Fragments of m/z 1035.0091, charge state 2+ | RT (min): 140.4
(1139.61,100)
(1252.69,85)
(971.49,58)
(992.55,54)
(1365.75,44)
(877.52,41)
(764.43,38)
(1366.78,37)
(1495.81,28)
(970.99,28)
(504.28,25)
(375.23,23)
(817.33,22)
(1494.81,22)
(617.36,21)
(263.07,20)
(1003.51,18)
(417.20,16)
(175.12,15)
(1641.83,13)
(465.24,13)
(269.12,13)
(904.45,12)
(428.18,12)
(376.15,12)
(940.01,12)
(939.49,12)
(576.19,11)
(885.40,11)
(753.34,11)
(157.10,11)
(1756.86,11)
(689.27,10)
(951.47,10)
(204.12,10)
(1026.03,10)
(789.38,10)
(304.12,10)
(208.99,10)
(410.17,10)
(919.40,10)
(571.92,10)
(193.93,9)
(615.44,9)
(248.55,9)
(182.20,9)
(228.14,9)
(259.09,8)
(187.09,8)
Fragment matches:
175.12 → y1
375.23 → y3
504.28 → y4
617.36 → y5
764.43 → y6
877.52 → y7
992.55 → y8
1139.61 → y9
1252.69 → y10
1365.75 → y11
1494.81 → y12
1641.83 → y13
1756.86 → y14
970.99 → y16++
428.18 → b5
817.33 → b8
410.17 → b5-H2O
753.34 → b8-CH4SO
1026.03 → precursor-H2O++
263.07 → DM(ox) internal
971.49 → y16++ M+1
1495.81 → y12 M+1
Likeliest peptide: AGPSDM(ox)ELLFDIFLETVR (prob. 99%)
Formula: C93H145N21O30S
Monoisotopic mass: 2068.0187 Da
Error: -7.3 ppm
Bonds covered: 14 of 17
Observed mass: 2068.004 Da
Order taken from the database: A1-G2, P3-S4, T16-V17

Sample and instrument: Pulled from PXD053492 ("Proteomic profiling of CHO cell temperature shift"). Sample origin: Cricetulus griseus. Sample conditions: strain: CHO-K1 (monoclonal antibody producing); material: cells; medium: SFM-II; treatment: 37 °C (no shift). Peptides were produced with trypsin as the protease. The spectra come from Orbitrap Eclipse, and fragmentation was by HCD.